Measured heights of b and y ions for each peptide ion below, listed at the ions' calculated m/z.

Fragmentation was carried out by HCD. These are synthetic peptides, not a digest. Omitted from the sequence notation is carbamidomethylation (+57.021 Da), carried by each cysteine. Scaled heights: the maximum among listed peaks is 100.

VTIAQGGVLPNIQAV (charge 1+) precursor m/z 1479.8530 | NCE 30
641.362 (I=100.0) "y6"
754.446 (I=37.0) "y7"
726.414 (I=27.0) "b8"
627.346 (I=20.0) "b7"
839.499 (I=13.0) "b9"
317.182 (I=10.0) "y3"
385.245 (I=8.0) "b4"
430.266 (I=7.0) "y4"
513.303 (I=7.0) "b5"
967.557 (I=5.0) "y10"
1050.594 (I=5.0) "b11"
1163.678 (I=5.0) "b12"
314.207 (I=4.0) "b3"
570.325 (I=3.0) "b6"

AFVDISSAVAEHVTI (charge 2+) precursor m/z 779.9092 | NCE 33
219.113 (I=100.0) "b2"
433.208 (I=44.0) "b4"
1013.526 (I=39.0) "y10"
469.277 (I=25.0) "y4"
1241.637 (I=22.0) "y12"
669.357 (I=19.0) "y6"
318.181 (I=16.0) "b3"
1126.610 (I=13.0) "y11"
768.425 (I=11.0) "y7"
926.494 (I=11.0) "y9"
598.320 (I=8.0) "y5"
839.462 (I=8.0) "y8"
1340.706 (I=8.0) "y13"
233.150 (I=7.0) "y2"
546.292 (I=6.0) "b5"
633.324 (I=4.0) "b6"
132.102 (I=2.0) "y1"

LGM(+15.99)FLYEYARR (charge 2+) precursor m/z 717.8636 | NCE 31
175.119 (I=100.0) "y1"
318.148 (I=41.7) "b3"
565.320 (I=41.7) "y4"
559.293 (I=33.3) "y8 2+"
857.426 (I=33.3) "y6"
465.217 (I=25.0) "b4"
171.113 (I=16.7) "b2"
485.759 (I=16.7) "y7 2+"
694.363 (I=16.7) "y5"
970.510 (I=16.7) "y7"

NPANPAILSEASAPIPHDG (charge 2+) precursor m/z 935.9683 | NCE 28
425.178 (I=100.0) "y4"
1474.754 (I=86.0) "y15"
283.140 (I=59.0) "b3"
397.183 (I=56.0) "b4"
212.103 (I=47.0) "b2"
1193.580 (I=43.0) "y12"
635.315 (I=39.0) "y6"
1080.496 (I=32.0) "y11"
1588.797 (I=21.0) "y16"
1306.664 (I=14.0) "y13"
793.384 (I=12.0) "y8"
864.421 (I=12.0) "y9"
565.273 (I=11.0) "b6"
678.357 (I=11.0) "b7"
706.352 (I=11.0) "y7"
993.464 (I=10.0) "y10"
1377.701 (I=10.0) "y14"
791.441 (I=8.0) "b8"
328.125 (I=7.0) "y3"
737.880 (I=6.0) "y15 2+"
1078.553 (I=5.0) "b11"

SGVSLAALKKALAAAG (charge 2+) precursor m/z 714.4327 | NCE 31
592.872 (I=100.0) "y13 2+"
331.161 (I=99.0) "b4"
984.620 (I=92.0) "y11"
244.129 (I=89.0) "b3"
913.583 (I=80.0) "y10"
676.917 (I=67.0) "b15 2+"
729.462 (I=64.0) "y8"
515.282 (I=59.0) "b6"
842.546 (I=55.0) "y9"
444.245 (I=50.0) "b5"
586.320 (I=47.0) "b7"
601.367 (I=46.0) "y7"
641.398 (I=43.0) "b14 2+"
549.356 (I=40.0) "y12 2+"
605.880 (I=35.0) "b13 2+"
147.076 (I=32.0) "y2"
699.404 (I=27.0) "b8"
1139.715 (I=27.0) "b12"
1184.736 (I=23.0) "y13"
289.151 (I=22.0) "y4"
492.814 (I=22.0) "y11 2+"
1097.704 (I=22.0) "y12"
218.114 (I=20.0) "y3"
1026.631 (I=20.0) "b11"
570.361 (I=18.0) "b12 2+"
642.406 (I=13.0) "y14 2+"
513.819 (I=12.0) "b11 2+"
1210.752 (I=12.0) "b13"
145.061 (I=11.0) "b2"
670.917 (I=11.0) "y15 2+"
955.594 (I=11.0) "b10"
402.235 (I=7.0) "y5"
457.295 (I=5.0) "y10 2+"
827.499 (I=4.0) "b9"
473.272 (I=3.0) "y6"

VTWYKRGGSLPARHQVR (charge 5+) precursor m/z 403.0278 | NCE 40
175.119 (I=100.0) "y1"
432.252 (I=91.0) "y7 2+"
542.310 (I=68.0) "y14 3+"
539.305 (I=45.0) "y4"
589.331 (I=37.0) "y11 2+"
383.725 (I=34.0) "y6 2+"
402.246 (I=27.0) "y3"
487.955 (I=20.0) "y13 3+"
658.859 (I=20.0) "b12 2+"
604.336 (I=17.0) "y15 3+"
270.156 (I=16.0) "y4 2+"
274.187 (I=15.0) "y2"
201.123 (I=13.0) "b2"
288.503 (I=12.0) "y7 3+"
445.257 (I=9.0) "y12 3+"
439.575 (I=5.0) "b12 3+"
488.794 (I=5.0) "y8 2+"
560.820 (I=5.0) "y10 2+"
446.245 (I=3.0) "b7 2+"
532.310 (I=3.0) "y9 2+"
805.439 (I=3.0) "b14 2+"
948.505 (I=3.0) "b8"
355.209 (I=2.0) "y9 3+"
667.382 (I=2.0) "y12 2+"
863.496 (I=1.0) "y7"

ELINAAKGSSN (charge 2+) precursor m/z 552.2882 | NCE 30
748.358 (I=100.0) "y8"
243.134 (I=75.0) "b2"
563.278 (I=51.0) "y6"
634.315 (I=49.0) "y7"
861.442 (I=43.0) "y9"
492.241 (I=26.0) "y5"
133.061 (I=14.0) "y1"
431.225 (I=12.0) "y9 2+"
220.093 (I=10.0) "y2"
356.218 (I=9.0) "b3"
541.298 (I=5.0) "b5"
374.683 (I=4.0) "y8 2+"
470.261 (I=4.0) "b4"
364.146 (I=3.0) "y4"
884.484 (I=2.0) "b9"